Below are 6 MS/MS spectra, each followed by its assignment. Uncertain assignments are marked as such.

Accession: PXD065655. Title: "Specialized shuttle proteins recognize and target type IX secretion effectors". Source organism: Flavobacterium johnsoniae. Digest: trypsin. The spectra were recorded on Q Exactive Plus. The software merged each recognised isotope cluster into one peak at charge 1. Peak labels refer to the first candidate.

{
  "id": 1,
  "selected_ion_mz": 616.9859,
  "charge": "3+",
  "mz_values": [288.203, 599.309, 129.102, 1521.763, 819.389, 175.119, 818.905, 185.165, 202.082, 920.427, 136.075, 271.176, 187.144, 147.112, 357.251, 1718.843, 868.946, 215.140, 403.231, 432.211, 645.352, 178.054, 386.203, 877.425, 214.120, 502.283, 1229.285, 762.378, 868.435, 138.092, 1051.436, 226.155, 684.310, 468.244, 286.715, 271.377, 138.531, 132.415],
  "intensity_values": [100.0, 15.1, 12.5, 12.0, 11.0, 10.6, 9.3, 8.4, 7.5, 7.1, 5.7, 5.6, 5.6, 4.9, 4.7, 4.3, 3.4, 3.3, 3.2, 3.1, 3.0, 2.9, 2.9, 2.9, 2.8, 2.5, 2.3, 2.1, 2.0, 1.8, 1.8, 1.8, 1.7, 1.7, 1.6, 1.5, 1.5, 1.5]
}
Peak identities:
129.102: y1-18
1521.763: y12
818.905: y13^2+
185.165: a2
136.075: immonium Y
147.112: y1
1718.843: y14-17
403.231: y3
645.352: y5
386.203: y3-17
762.378: b6
868.435: y14^2+
138.092: y2^2+
Interpretation: IVDYRDN[Deamidated]AQKELQQK, likely, 70%; alternatively IVDYRDNAQ[Deamidated]KELQQK, unlikely, 20%
Observed mass: 1847.936 Da

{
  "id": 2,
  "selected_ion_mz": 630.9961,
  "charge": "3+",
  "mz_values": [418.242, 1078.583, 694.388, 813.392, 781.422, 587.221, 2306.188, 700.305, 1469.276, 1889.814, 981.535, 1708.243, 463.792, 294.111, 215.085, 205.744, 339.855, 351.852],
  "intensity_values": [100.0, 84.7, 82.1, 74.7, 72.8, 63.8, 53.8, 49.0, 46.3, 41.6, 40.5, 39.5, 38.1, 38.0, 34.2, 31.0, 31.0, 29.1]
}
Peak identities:
418.242: y4
1078.583: y10
694.388: y6
813.392: b6
781.422: y7
587.221: b4
700.305: b5
981.535: y9
Interpretation: D[Carbamidomethyl]NWNILPSLSYIGVSR, unlikely, 20%; alternatively [Carbamidomethyl]-DNWNILPSLSYIGVSR, unlikely, 20%; alternatively another sequence or form, possible, 60%
Observed mass: 1889.966 Da

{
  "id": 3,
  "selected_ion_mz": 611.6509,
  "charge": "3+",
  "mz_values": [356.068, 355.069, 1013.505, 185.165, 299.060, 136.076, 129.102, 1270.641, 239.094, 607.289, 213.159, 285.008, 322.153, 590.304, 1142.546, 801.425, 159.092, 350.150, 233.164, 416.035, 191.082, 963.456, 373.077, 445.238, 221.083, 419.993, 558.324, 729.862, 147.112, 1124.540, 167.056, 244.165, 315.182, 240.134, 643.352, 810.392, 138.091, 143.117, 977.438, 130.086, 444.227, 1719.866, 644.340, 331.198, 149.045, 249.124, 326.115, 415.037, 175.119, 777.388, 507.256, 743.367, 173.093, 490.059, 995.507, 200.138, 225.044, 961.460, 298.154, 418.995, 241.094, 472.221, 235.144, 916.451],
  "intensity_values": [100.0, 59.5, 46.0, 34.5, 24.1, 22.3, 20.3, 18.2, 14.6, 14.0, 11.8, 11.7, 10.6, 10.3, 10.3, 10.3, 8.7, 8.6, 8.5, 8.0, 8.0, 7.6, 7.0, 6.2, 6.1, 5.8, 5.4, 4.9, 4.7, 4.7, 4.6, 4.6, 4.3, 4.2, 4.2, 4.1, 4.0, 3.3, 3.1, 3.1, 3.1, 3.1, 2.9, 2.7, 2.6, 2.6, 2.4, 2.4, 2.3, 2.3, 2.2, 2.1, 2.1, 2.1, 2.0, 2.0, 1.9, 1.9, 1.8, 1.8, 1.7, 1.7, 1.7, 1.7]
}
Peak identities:
1013.505: y9
185.165: a2
136.076: immonium Y
129.102: y1-18
1270.641: y11
607.289: internal YWKE
213.159: b2
1142.546: y10
801.425: y7
159.092: immonium W
445.238: y4
558.324: y5
147.112: y1
1124.540: y10-18
244.165: y2
810.392: y13^2+
130.086: y1-17
444.227: internal WKE
331.198: y3
507.256: y9^2+
472.221: internal DGWI
916.451: y8
Interpretation: IVYWKEPDGWINSPK as its M+1 isotope, confident, 99%
Modified residues: none; Elemental formula: C88H126N20O23; Observed mass: 1831.931 Da (M+1 peak)

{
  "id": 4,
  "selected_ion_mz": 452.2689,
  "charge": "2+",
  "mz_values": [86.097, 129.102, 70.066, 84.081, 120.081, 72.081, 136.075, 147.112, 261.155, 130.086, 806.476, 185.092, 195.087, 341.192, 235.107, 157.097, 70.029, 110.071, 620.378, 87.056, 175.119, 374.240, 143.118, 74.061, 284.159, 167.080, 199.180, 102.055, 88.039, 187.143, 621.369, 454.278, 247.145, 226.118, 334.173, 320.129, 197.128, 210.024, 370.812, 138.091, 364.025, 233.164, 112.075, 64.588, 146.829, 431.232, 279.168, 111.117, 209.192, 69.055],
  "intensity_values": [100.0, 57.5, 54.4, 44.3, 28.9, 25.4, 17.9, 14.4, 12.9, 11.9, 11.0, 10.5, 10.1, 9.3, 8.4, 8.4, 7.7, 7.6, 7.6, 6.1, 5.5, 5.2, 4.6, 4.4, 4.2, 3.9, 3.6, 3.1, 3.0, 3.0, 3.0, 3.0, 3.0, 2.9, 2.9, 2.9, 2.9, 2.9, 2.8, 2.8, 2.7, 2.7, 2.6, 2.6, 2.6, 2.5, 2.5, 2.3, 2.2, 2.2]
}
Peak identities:
86.097: immonium L/I
129.102: y1-18
70.066: immonium P
84.081: immonium K-17
120.081: immonium F
72.081: immonium V
147.112: y1
261.155: y2
130.086: y1-17
806.476: y7
185.092: b2
157.097: a2
620.378: y5
87.056: immonium N
374.240: y3
284.159: b3
167.080: b2-18
247.145: internal VF
334.173: internal SVF
431.232: b4
Interpretation: PSVFVLNK, confident, 99%
Modified residues: none; Elemental formula: C43H70N10O11; Observed mass: 902.523 Da

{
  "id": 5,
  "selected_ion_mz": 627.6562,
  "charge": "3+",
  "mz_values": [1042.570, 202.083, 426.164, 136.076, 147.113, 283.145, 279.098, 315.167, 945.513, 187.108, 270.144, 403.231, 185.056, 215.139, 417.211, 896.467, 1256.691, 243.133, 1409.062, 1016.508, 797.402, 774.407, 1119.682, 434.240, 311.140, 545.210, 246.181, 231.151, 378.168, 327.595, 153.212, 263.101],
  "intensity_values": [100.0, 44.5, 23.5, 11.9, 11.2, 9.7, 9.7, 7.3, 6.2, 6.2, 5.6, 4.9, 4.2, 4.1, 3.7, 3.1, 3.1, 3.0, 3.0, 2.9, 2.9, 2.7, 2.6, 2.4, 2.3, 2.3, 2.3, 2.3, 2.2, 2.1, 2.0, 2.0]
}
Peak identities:
1042.570: y10
202.083: b2
426.164: internal FYD
136.076: immonium Y
147.113: y1
283.145: internal FY-28
279.098: internal YD
315.167: b3
945.513: y9
185.056: b2-17
311.140: internal FY
246.181: y2
378.168: internal YDV
Interpretation: SNIFYDVPGGLHTAYVK, probable, 90%
Modified residues: none; Elemental formula: C88H129N21O25; Observed mass: 1879.947 Da

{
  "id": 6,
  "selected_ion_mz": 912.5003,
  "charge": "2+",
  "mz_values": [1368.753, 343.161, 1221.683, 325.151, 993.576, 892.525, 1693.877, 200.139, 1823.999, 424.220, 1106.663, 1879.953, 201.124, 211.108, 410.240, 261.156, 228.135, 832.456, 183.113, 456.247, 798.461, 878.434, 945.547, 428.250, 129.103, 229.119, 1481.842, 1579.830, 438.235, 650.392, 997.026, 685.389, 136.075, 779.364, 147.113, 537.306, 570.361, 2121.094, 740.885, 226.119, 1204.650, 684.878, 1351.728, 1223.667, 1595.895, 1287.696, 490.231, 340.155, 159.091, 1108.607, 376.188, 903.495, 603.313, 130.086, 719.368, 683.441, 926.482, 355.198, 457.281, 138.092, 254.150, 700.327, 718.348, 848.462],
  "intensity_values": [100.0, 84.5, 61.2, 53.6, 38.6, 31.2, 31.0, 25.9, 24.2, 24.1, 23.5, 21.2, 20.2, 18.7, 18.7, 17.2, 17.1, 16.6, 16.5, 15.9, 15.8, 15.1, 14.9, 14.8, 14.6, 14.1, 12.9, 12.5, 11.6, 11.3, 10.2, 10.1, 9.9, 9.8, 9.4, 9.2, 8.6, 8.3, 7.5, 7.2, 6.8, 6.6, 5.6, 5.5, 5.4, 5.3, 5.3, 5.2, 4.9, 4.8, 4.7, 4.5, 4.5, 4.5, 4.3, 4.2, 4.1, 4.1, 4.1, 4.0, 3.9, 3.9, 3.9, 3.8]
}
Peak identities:
1368.753: y11
343.161: b3
1221.683: y10
325.151: b3-18
993.576: y8
892.525: y7
200.139: internal NI-28
1823.999: parent
424.220: y3
1106.663: y9
201.124: a2
211.108: b2-18
261.156: y2
228.135: internal NI
456.247: b4
428.250: a4
129.103: y1-18
229.119: b2
1481.842: y12
438.235: b4-18
650.392: y5
136.075: immonium Y
147.113: y1
537.306: y4
1204.650: y10-17
684.878: y11^2+
1351.728: y11-17
1595.895: y13
1287.696: b11
490.231: internal NIFD
376.188: internal IFD
903.495: parent-18^2+
603.313: b5
130.086: y1-17
457.281: internal ITGK[Carbamidomethyl]
700.327: b6-18
718.348: b6
Interpretation: EVNIFDITGK[Carbamidomethyl]LIYNK, likely, 75%; alternatively another sequence or form, unlikely, 25%
Observed mass: 1822.986 Da